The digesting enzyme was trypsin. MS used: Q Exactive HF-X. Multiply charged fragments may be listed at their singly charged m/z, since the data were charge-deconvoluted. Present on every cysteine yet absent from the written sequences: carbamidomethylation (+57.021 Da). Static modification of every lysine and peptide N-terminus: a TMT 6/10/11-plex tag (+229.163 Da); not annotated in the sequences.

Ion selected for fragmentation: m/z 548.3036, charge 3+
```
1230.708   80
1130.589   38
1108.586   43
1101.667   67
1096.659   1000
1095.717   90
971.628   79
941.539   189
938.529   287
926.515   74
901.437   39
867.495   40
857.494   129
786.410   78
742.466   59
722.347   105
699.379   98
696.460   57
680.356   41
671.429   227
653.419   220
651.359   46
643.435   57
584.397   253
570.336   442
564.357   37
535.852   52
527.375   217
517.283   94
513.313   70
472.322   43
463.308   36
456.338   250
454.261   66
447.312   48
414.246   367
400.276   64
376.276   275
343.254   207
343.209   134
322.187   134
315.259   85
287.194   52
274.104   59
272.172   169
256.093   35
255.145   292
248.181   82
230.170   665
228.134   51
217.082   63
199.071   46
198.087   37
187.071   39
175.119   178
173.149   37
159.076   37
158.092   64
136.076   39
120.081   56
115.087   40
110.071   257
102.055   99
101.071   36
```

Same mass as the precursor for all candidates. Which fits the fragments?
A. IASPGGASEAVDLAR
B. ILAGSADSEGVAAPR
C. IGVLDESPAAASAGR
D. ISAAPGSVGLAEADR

B - ILAGSADSEGVAAPR.

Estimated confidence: high
Peak identities: 175.119 -> y1, 272.172 -> y2, 343.209 -> y3, 414.246 -> y4, 513.313 -> y5, 570.336 -> y6, 699.379 -> y7, 786.410 -> y8, 901.437 -> y9, 343.254 -> b1, 456.338 -> b2, 527.375 -> b3, 584.397 -> b4, 671.429 -> b5, 742.466 -> b6, 857.494 -> b7, 1130.589 -> b10, 158.092 -> y1-NH3, 255.145 -> y2-NH3, 653.419 -> b5-H2O, 926.515 -> b8-H2O, 315.259 -> a1, 643.435 -> a5, 159.076 -> SA internal, 187.071 -> AD internal, 199.071 -> SE-H2O internal, 217.082 -> SE internal, 228.134 -> GVA internal, 256.093 -> SAD-H2O internal, 274.104 -> SAD internal, 102.055 -> immonium E, 230.170 -> intact tag